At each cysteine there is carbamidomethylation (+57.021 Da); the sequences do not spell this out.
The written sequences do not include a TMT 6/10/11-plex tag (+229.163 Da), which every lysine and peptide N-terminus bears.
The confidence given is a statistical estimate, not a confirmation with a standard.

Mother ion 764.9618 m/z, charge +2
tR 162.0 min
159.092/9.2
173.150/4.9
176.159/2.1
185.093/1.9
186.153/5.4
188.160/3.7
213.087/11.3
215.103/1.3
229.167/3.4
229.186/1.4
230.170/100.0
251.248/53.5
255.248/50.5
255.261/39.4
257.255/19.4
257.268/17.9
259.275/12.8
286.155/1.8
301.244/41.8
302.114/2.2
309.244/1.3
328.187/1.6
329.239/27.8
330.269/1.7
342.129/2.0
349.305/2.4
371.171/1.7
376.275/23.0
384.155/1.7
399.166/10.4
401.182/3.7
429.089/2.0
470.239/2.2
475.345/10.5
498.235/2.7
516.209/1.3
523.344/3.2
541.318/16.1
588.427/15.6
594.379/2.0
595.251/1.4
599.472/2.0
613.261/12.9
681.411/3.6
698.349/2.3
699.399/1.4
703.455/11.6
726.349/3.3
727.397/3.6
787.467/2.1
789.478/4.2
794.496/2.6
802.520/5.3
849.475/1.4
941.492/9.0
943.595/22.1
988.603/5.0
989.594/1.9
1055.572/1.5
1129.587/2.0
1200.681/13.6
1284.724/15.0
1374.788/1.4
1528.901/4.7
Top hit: VPDWVDLVK
How sure: almost certain
Close rivals: none found
Chemical formula: C67[13C]8H119N13[15N]2O18
Precursor mass error: +1.6 ppm
Share of listed intensity explained: 51%
Backbone bonds with an ion: 7 of 8
Source protein: Small ribosomal subunit protein eS19 (A0A3Q2EAQ2)
Location: 30-38
Organism: Cyprinodon variegatus
Observed mass: 1527.909 Da
Explained peaks:
230.17: whole tag
301.24: a1
329.24: b1
376.28: y1
541.32: b3
588.43: y3
1200.68: y8
613.26: PDWVD internal
703.46: y4
475.35: y2
399.17: PDW internal
159.09: immonium W
941.49: b6
802.52: y5
988.60: y6
401.18: DWV internal
727.40: b4
726.35: PDWVDL internal
498.24: PDWV internal
328.19: VDL internal
699.40: a4
516.21: DWVD internal

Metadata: Organism(s): Cyprinodon variegatus. Liver proteins extracted in urea/thiourea/CHAPS by sonication, acetone precipitated, trypsin digested, TMT10-plex labelled, pooled, high-pH reversed-phase fractionated into 8 fractions; nanoLC (EASY-nLC) ESI-MS/MS on LTQ Orbitrap Elite. Conditions of this sample: run type: fraction series; material: liver; sex: male; TMT mix: 5 ethinyl estradiol 100 ng/L pools and 5 solvent control (DMSO) pools; time: 7 days exposure. Enzymatic digestion was performed using trypsin. Mass spectrometer: LTQ Orbitrap Elite.